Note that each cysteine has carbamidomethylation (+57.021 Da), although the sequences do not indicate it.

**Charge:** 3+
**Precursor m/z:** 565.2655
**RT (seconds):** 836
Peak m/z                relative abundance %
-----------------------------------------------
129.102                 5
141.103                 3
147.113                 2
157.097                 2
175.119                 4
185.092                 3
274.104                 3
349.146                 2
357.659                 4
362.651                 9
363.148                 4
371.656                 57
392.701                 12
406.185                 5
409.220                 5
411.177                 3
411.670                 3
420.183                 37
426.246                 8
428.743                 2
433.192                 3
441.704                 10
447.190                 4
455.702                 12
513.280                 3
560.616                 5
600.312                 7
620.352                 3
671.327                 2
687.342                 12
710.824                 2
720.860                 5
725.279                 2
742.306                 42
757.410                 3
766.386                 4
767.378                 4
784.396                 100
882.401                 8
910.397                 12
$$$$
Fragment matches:
y1	175.119
y4	426.246
y5	513.280
y6	600.312
y7	687.342
y8	784.396
y8^2	392.701
b6	742.306
b6^2	371.656
b7^2	420.183
b8	910.397
b8^2	455.702
y4-NH3	409.220
y8-H2O	766.386
b6-NH3	725.279
b6-H2O^2	362.651
b7-H2O^2	411.177
b7-NH3^2	411.670
b8-NH3^2	447.190
a8	882.401
internal PS-CO	157.097
internal PS	185.092
Leading candidate: HRSCSNPAPSSSPPGR
Conf.: 0.99
Alternatives: none found
PTMs: only the fixed ones; Matched intensity: 84%; Measured neutral mass: 1692.775 Da

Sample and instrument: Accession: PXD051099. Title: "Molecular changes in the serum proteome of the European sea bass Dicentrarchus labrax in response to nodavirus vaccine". The sample material stems from Dicentrarchus labrax. Enzyme: trypsin. The mass spectrometer was Orbitrap Exploris 480.